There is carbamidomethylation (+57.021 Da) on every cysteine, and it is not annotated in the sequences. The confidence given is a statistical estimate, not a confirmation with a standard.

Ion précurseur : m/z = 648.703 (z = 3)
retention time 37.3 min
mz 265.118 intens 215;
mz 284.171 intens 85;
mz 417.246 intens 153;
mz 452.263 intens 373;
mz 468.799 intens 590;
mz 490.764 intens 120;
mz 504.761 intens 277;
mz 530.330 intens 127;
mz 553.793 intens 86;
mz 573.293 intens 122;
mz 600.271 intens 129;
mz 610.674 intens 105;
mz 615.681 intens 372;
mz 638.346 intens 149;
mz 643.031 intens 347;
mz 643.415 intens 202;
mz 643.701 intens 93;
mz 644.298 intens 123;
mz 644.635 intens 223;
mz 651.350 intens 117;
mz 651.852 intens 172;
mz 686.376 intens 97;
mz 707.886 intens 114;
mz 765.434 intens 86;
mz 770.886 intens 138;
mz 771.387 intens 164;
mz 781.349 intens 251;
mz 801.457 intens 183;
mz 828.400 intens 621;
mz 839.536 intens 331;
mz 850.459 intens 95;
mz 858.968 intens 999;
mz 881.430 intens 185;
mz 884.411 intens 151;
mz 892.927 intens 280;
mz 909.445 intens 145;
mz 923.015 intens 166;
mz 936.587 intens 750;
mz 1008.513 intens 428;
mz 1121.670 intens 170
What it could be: {"VKDSE[Methyl]LHGQPPVILVGNK": "medium", "VKD[Methyl]SELHGQPPVILVGNK": "very low"}
Assignments (first sequence):
mz 265.118 intens 215 (unassigned);
mz 284.171 intens 85 (unassigned);
mz 417.246 intens 153 (y4);
mz 452.263 intens 373 (unassigned);
mz 468.799 intens 590 (y9 2+);
mz 490.764 intens 120 (unassigned);
mz 504.761 intens 277 (b9 2+);
mz 530.330 intens 127 (y5);
mz 553.793 intens 86 (unassigned);
mz 573.293 intens 122 (b5);
mz 600.271 intens 129 (unassigned);
mz 610.674 intens 105 (unassigned);
mz 615.681 intens 372 (y17 3+);
mz 638.346 intens 149 (unassigned);
mz 643.031 intens 347 (precursor-NH3 3+);
mz 643.415 intens 202 (y6);
mz 643.701 intens 93 (unassigned);
mz 644.298 intens 123 (unassigned);
mz 644.635 intens 223 (unassigned);
mz 651.350 intens 117 (b12 2+);
mz 651.852 intens 172 (b12 2+ 13C);
mz 686.376 intens 97 (b6);
mz 707.886 intens 114 (b13 2+);
mz 765.434 intens 86 (unassigned);
mz 770.886 intens 138 (unassigned);
mz 771.387 intens 164 (unassigned);
mz 781.349 intens 251 (unassigned);
mz 801.457 intens 183 (y15 2+);
mz 828.400 intens 621 (unassigned);
mz 839.536 intens 331 (y8);
mz 850.459 intens 95 (y16-NH3 2+);
mz 858.968 intens 999 (y16 2+);
mz 881.430 intens 185 (unassigned);
mz 884.411 intens 151 (unassigned);
mz 892.927 intens 280 (unassigned);
mz 909.445 intens 145 (unassigned);
mz 923.015 intens 166 (y17 2+);
mz 936.587 intens 750 (y9);
mz 1008.513 intens 428 (b9);
mz 1121.670 intens 170 (y11)

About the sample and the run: This sample is of Adineta vaga origin. Sample conditions: material: whole animal soluble protein extract. Digest: trypsin. Instrument | timsTOF Pro.